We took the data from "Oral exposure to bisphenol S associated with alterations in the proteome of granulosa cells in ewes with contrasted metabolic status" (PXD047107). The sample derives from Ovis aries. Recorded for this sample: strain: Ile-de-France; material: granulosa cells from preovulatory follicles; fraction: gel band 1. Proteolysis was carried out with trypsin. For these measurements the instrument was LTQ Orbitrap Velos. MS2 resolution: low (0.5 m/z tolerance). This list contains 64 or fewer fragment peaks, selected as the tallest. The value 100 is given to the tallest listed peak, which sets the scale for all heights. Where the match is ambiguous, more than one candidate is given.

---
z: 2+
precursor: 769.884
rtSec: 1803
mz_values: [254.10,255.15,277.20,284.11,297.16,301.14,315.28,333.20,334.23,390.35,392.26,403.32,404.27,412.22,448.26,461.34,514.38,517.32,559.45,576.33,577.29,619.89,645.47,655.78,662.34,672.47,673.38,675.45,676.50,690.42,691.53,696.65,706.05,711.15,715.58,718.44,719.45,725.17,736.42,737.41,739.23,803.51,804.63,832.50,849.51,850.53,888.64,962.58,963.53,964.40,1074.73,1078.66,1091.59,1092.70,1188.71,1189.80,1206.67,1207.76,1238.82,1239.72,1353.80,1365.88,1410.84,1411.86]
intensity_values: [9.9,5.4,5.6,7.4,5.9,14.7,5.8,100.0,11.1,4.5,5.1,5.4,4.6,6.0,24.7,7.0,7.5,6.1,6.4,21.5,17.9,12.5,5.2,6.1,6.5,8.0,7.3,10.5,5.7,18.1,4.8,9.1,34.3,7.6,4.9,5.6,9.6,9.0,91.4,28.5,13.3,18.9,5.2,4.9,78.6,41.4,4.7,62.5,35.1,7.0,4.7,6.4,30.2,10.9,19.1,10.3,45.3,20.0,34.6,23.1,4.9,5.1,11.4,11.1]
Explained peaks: 284.11 b3-NH3, 301.14 b3, 315.28 y3-H2O, 333.20 y3, 448.26 y4 or b4, 576.33 y5, 577.29 b5, 619.89 y10++, 662.34 a6, 672.47 b6-H2O, 690.42 b6, 691.53 b6 isotope, 706.05 y12++, 718.44 y6-H2O, 719.45 y6-NH3, 736.42 y6, 737.41 y6 isotope, 803.51 b7, 804.63 b7 isotope, 832.50 y7-NH3, 849.51 y7, 850.53 y7 isotope, 962.58 y8, 1091.59 y9, 1092.70 y9 isotope, 1188.71 b10-H2O, 1189.80 b10-H2O isotope, 1206.67 b10, 1207.76 b10 isotope, 1238.82 y10, 1239.72 y10 isotope, 1353.80 y11, 1410.84 y12, 1411.86 y12 isotope
Putative peptide: KGDFELLC[+57.0215]KDGTR, firm
Elemental formula: C65H107N19O22S
Calculated mass: 1537.7559 Da
Bonds covered: 9 of 12
Precursor neutral mass: 1537.753 Da
Residues whose order the peaks leave open: K9-D10, G11-R13